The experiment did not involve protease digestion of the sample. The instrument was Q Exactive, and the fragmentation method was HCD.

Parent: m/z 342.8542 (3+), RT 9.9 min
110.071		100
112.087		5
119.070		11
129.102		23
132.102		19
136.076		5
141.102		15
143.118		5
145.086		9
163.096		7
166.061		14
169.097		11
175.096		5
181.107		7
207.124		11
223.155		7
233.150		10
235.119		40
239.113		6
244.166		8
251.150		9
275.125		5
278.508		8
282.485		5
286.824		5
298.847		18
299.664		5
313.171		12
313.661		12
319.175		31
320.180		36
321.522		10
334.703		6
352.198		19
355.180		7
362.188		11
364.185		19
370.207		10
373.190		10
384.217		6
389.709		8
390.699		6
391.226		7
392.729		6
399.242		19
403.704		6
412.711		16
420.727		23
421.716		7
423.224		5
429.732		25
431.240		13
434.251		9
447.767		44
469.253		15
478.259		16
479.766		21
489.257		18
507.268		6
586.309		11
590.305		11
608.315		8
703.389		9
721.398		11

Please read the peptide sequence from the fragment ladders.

From precursor m/z 342.8542 and charge 3+, the neutral mass comes to 1025.541 Da.

y series, reading in from the C-terminus, initial value water plus a proton (19.018):
y1 132.102: +113.084 = L/I
y2 233.150: +101.048 = T
y3 370.207: +137.057 = H
y4 507.268: +137.061 = H
y5 608.315: +101.047 = T
y6 721.398: +113.083 = L/I
End of the y ladder to MH+: 305.15 = a gap, not read here

These steps get as far as <gap 305.15>LTHHTL, leaving the gaps open. L is written for L/I.

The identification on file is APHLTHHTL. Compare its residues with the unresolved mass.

305.15 Da is APH, whose residues add up to 305.149.
Peptide mass: 1025.541 Da (calculated).

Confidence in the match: confident, 99%
Ions assigned: immonium H (110.071), y1 (132.102), a2 (141.102), b2 (169.097), y2 (233.150), y7+++ (286.824), y8+++ (319.175), y3-H2O (352.198), y3 (370.207), y7-H2O++ (420.727), y7++ (429.732), y8-H2O++ (469.253), y8++ (478.259), y4-H2O (489.257), y4 (507.268), int. PHLTH (586.309), y5-H2O (590.305), y5 (608.315), y6-H2O (703.389), y6 (721.398)